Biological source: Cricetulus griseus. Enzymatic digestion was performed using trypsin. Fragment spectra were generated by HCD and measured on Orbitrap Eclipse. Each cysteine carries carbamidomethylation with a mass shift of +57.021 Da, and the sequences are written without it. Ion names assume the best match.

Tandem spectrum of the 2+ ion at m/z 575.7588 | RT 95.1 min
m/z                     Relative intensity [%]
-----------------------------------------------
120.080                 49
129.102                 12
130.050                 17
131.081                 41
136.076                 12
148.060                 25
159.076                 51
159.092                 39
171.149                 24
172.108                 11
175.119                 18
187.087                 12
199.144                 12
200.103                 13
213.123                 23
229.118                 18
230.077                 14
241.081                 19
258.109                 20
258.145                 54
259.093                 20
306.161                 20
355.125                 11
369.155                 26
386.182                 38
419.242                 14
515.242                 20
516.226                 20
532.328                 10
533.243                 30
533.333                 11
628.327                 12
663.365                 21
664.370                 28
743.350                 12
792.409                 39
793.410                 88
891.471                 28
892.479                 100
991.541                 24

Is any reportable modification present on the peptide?
No, nothing to report.

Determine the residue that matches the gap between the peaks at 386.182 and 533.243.
The step is 147.061; phenylalanine (F) has residue mass 147.068 and matches it.

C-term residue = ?
Glutamate, i.e. E.

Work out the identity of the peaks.
148.060 -> y1 +E | 200.103 -> b2 +QA | 386.182 -> b3 +W | 533.243 -> b4 +F | 130.050 -> y1-18 | 258.109 -> y2-18 | 259.093 -> y2-17 | 369.155 -> b3-17 | 515.242 -> b4-18 | 516.226 -> b4-17 | 628.327 -> b5-18 | 743.350 -> b6-18 | 172.108 -> a2 | 120.080 -> immonium F | 159.092 -> immonium W

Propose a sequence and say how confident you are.
1. QAWFIDNQE 99%

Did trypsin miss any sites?
No.

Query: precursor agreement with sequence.
Calculation gives m/z 575.7618, hence an error of -5.2 ppm.

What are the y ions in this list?
y1.

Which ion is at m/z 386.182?
The signal at m/z 386.182 is annotated b3: the first 3 residues (QAW), charge 1+.